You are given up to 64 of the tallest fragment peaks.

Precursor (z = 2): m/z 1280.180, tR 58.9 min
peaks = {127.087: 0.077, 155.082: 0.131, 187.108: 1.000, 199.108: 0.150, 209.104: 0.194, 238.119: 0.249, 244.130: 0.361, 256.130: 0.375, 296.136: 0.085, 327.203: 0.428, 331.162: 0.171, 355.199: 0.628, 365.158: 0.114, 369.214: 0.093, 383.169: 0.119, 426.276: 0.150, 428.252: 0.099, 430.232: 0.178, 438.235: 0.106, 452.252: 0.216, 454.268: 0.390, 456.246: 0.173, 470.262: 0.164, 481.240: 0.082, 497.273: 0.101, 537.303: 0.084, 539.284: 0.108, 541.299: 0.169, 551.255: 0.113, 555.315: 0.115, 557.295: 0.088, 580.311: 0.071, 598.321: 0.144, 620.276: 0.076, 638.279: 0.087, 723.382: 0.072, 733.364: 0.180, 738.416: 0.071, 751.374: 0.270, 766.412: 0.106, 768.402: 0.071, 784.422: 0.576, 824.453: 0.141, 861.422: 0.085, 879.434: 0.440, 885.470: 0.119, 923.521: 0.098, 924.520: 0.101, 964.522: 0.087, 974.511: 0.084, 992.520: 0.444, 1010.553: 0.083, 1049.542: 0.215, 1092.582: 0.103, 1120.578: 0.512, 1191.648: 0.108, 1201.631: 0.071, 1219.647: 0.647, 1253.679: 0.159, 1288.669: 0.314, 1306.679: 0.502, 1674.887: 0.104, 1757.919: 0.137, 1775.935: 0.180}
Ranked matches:
1. AHSSPASLQLGAVSPGTLTPTGVVSGPA, probability 99%
Modified residues: none
Bonds covered: 17 of 27
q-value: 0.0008
From protein: Transcriptional coactivator YAP1 (YAP1, P46937)
Protein positions: 125-152
Precursor neutral mass: 2558.345 Da
Termini: one end was not made by the enzyme
Assigned peaks: y2 at 187.108, y3 at 244.130, y4 at 331.162, y5 at 430.232, y9 at 784.422, y10 at 885.470, y14 at 1253.679, b2 at 209.104, b3 at 296.136, b4 at 383.169, b6 at 551.255, b8 at 751.374, b9 at 879.434, b10 at 992.520, b11 at 1049.542, b12 at 1120.578, b13 at 1219.647, b14 at 1306.679, b18 at 1674.887, b19 at 1775.935, y9-H2O at 766.412, b4-H2O at 365.158, b7-H2O at 620.276, b8-H2O at 733.364, b9-H2O at 861.422, b10-H2O at 974.511, b13-H2O at 1201.631, b14-H2O at 1288.669, b19-H2O at 1757.919, a8 at 723.382, a10 at 964.522, a12 at 1092.582, a13 at 1191.648, int. PG-CO at 127.087, int. PG at 155.082, int. TP at 199.108, int. SPA-H2O at 238.119, int. SPA at 256.130, int. AVSP at 355.199, int. PASL at 369.214, int. PTGVV at 454.268, int. PGTLT at 470.262, int. PASLQ at 497.273, int. PTGVVS at 541.299

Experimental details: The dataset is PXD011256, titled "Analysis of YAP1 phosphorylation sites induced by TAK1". Species of origin: Homo sapiens. Sample details: strain: HEK293T; material: cells; genotype: Flag-YAP with HA-TAK1 kinase-dead overexpression; extract: anti-Flag immunoprecipitate (YAP). Proteolysis was carried out with trypsin. Fragmentation by HCD; spectra measured on LTQ Orbitrap Elite.